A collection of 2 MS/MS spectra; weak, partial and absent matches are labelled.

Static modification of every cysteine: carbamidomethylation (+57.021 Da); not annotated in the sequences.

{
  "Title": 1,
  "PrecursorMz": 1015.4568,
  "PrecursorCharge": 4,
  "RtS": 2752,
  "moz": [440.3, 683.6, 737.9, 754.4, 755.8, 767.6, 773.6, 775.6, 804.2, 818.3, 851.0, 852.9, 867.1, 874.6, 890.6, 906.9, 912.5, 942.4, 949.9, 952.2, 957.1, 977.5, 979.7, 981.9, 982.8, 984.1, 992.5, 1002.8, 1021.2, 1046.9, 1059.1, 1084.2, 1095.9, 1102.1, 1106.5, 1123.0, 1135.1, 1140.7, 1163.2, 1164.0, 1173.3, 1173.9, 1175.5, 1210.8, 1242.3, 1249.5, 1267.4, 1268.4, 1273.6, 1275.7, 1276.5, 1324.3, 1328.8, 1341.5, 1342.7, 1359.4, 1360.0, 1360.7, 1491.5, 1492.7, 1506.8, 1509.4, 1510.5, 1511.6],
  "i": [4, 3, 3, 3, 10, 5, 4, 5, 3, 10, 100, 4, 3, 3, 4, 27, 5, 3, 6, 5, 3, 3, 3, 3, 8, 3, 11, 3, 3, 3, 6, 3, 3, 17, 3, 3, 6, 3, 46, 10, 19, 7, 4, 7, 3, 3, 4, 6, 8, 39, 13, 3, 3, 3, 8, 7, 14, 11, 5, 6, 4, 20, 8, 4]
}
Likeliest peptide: ELADIDVEAQKEPAPQPTSTDVAESMISGPS(ph)PHCEDK [very likely]
Mass error: +4.2 ppm
Explained intensity: 53%
Organism: Mus musculus
Explained peaks:
755.8 b(14)(2+)
851.0 y(23)(3+)
906.9 y(25)(3+)
952.2 y(7)
992.5 y(27)(3+)
1102.1 y(30)(3+)
1106.5 y(9)
1163.2 y(21)(2+)
1173.3 y(32)(3+)
1175.5 y(10)-H2O
1275.7 y(23)(2+)
1360.0 y(25)(2+)

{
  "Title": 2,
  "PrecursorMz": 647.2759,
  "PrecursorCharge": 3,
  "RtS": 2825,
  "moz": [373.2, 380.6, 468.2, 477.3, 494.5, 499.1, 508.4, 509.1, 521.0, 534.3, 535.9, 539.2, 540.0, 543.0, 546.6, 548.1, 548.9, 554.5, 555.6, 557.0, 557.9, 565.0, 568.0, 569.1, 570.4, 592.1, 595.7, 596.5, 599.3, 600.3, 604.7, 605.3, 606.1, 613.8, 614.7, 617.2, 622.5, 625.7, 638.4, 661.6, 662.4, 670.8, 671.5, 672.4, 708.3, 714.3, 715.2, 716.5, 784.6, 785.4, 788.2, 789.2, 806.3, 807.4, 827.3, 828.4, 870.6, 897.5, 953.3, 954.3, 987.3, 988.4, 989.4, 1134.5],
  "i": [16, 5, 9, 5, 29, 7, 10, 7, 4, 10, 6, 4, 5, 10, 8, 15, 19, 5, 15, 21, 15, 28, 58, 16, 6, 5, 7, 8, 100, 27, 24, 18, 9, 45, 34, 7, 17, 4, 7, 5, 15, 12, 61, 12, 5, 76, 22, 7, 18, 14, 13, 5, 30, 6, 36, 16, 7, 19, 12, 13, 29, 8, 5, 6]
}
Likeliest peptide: SIS(ph)HDSVFCLDPEPEK [toss-up]; alternatively S(ph)ISHDSVFCLDPEPEK [long shot]; alternatively SISHDS(ph)VFCLDPEPEK [long shot]
These differ only in where the modification sits.
Organism: Mus musculus
Explained peaks under the best match:
373.2 y(3)
468.2 b(8)-H2O(2+)
477.3 b(8)(2+)
494.5 y(8)(2+)
508.4 b(9)-H3PO4(2+)
565.0 b(10)-H3PO4(2+)
568.0 y(9)(2+)
592.1 a(5)
599.3 y(5)
600.3 y(5) isotope
613.8 b(10)(2+)
617.2 y(10)(2+)
622.5 b(11)-H3PO4(2+)
662.4 b(11)-H2O(2+)
670.8 b(12)-H3PO4(2+)
671.5 b(11)(2+)
708.3 b(7)-H3PO4
714.3 y(6)
715.2 y(6) isotope
784.6 b(13)(2+)
806.3 b(7)
807.4 b(7) isotope
827.3 y(7)
828.4 y(7) isotope
870.6 y(14)(2+)
897.5 b(15)(2+)
953.3 b(8)
987.3 y(8)
988.4 y(8) isotope
1134.5 y(9)

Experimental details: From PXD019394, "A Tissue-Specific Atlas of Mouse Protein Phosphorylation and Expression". Sample: Mus musculus. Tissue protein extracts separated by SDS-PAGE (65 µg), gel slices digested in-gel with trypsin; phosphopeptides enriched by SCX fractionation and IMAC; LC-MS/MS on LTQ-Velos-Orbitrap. The protease here was trypsin. Fragment ions were generated by CID. MS2 resolution: low (0.5 m/z tolerance).